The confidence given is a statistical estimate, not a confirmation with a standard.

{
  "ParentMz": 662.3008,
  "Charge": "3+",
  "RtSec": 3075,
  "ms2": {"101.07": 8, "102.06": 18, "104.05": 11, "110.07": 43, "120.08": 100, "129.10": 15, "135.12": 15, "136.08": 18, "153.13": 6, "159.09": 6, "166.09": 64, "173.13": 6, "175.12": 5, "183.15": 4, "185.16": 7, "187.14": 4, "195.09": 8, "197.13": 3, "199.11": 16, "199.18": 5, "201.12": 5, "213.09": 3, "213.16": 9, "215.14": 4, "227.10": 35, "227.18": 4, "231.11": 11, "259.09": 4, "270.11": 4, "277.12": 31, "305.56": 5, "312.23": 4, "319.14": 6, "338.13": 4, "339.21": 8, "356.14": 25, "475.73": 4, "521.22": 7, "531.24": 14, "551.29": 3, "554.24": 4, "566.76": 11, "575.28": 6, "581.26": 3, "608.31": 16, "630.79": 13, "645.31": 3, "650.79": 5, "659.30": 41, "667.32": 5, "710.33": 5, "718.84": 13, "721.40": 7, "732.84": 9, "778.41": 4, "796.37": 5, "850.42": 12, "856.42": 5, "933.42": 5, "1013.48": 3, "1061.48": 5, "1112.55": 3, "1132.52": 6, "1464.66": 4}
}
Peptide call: GVMEHLEHQAQGFPEEF
Certainty: 99%
Mods: none
Molecular formula: C88H125N23O28S
Monoisotopic mass: 1983.8785 Da
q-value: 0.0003
Source protein: Spectrin beta chain, erythrocytic (Sptb, P15508)
Observed mass: 1983.881 Da
Termini: one end was not made by the enzyme
Marked peaks: 101.07 is imm Q | 102.06 is imm E | 104.05 is imm M | 110.07 is imm H | 120.08 is imm F | 129.10 is a2 | 166.09 is y1 | 199.11 is internal PE-CO | 227.10 is internal PE | 259.09 is internal EE | 277.12 is y2-H2O | 338.13 is internal PEE-H2O | 356.14 is internal PEE | 521.22 is y4 | 531.24 is b9^2 | 554.24 is b5 | 566.76 is b10^2 | 630.79 is b11^2 | 650.79 is b12-NH3^2 | 659.30 is b12^2 | 667.32 is b6 | 732.84 is b13^2 | 796.37 is b7 | 933.42 is b8 | 1061.48 is b9 | 1132.52 is b10 | 1464.66 is b13

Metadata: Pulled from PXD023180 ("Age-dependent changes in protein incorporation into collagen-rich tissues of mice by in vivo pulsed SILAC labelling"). Source species: Mus musculus. Sample details: treatment: pulsed SILAC heavy lysine diet. Enzyme: trypsin. The fragments were produced by HCD.